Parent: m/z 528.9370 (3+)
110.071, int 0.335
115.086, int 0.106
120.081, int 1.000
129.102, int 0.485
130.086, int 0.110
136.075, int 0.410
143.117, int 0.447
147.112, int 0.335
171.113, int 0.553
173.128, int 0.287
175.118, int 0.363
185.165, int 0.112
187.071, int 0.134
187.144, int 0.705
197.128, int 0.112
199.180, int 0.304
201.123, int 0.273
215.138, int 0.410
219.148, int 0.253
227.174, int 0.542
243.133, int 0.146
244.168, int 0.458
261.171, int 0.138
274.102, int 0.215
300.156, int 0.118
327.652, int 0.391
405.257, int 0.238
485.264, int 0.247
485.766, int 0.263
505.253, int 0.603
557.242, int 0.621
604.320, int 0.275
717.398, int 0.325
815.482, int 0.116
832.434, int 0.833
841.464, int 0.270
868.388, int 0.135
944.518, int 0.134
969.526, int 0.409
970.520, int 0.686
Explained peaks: 110.071 = immonium H, 120.081 = immonium F, 175.118 = y1, 327.652 = b6^2, 505.253 = y4, 557.242 = b5, 604.320 = y5, 717.398 = y6, 832.434 = y7, 868.388 = b8
Proposed peptide: GTHFNPVDLVC[+57.0215]AVR (prob. 0.99)
PTMs: carbamidomethylation on C11
Elemental formula: C69H109N21O20S
Calculated mass: 1583.7878 Da
Error: +0.8 ppm
Backbone bonds with an ion: 7 of 13
Measured neutral mass: 1583.789 Da
Order taken from the database: G1-N5, C11-V13

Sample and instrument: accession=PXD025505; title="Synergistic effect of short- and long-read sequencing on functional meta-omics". Recorded for this sample: organism: human gut metagenome; material: feces; clinical group: healthy; extract: protein fraction from sequential DNA/RNA/protein extraction, in-gel tryptic digest. The proteins were cleaved with trypsin. Analysis was carried out on Q Exactive HF.